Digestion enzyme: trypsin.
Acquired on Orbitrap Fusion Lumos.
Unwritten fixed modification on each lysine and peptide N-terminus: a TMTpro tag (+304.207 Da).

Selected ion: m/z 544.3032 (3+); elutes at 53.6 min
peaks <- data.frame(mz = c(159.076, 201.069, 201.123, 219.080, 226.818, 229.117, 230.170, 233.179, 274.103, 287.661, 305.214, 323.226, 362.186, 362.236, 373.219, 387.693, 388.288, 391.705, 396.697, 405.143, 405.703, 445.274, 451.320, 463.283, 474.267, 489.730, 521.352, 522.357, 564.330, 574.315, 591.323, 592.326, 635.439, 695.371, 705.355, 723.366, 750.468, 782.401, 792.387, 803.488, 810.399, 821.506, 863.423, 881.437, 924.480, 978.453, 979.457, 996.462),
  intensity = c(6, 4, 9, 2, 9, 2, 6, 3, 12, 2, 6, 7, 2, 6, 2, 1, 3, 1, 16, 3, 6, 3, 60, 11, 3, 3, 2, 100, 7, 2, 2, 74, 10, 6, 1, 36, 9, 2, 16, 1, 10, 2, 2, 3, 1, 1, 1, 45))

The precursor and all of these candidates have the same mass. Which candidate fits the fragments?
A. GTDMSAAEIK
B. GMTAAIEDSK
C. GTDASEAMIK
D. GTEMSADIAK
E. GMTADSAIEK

D: GTEMSADIAK.

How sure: 99%
Ion assignments: 522.357 y2, 592.326 b3, 451.320 y1, 996.462 b7, 723.366 b4, 792.387 b5-H2O, 274.103 internal SAD, 463.283 b2, 635.439 y3, 810.399 b5, 201.123 internal DI-CO, 750.468 y4, 564.330 a3, 362.236 b1, 159.076 internal SA, 695.371 a4, 305.214 intact tag, 201.069 internal MS-H2O, 881.437 b6, 405.143 internal MSAD, 445.274 b2-H2O, 229.117 internal DI, 863.423 b6-H2O, 574.315 b3-H2O, 219.080 internal MS, 821.506 y5, 782.401 a5, 979.457 b7-H2O isotope, 803.488 y5-H2O, 978.453 b7-H2O, 705.355 b4-H2O